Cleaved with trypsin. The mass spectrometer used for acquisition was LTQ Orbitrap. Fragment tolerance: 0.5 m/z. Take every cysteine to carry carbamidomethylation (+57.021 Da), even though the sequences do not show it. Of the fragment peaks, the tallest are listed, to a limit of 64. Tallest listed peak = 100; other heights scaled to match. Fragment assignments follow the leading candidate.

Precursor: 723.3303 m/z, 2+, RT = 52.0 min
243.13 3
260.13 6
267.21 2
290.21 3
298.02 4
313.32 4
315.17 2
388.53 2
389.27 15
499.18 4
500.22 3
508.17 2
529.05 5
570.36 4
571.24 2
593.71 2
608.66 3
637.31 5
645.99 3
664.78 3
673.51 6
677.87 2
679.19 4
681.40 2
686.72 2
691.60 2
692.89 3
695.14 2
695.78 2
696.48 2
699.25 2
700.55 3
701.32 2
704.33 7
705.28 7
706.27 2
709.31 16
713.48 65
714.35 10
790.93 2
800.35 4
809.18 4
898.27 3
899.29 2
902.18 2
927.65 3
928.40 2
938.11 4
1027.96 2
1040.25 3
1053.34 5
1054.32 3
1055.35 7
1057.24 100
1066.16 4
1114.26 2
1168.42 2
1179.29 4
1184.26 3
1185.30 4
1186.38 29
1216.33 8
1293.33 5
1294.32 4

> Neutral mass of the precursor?
Multiplying (m/z − 1.00728) by 2 gives a neutral mass of 1444.646 Da.

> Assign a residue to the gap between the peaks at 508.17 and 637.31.
Between the peaks lies a gap of 129.14, matching glutamate (E), for which the residue mass is 129.04.

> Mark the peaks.
ion	m/z
y2 +NK(+6)	267.21
y4 +QL	508.17
y5 +E	637.31
y6 +Y	800.35
y8 +PC	1057.24
y9 +E	1186.38
b2 +VC	260.13
b3 +E	389.27
b5 +PC	645.99
b6 +Y	809.18
b7 +E	938.11
b8 +Q	1066.16
b9 +L	1179.29
b10 +N	1293.33
y9-H2O	1168.42
b10 isotope	1294.32

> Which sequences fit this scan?
1) VCEPCYEQLNK(+6) [confident]

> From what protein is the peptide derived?
Hepatocyte growth factor-regulated tyrosine kinase substrate (Hgs, Q99LI8), residues 211 to 221.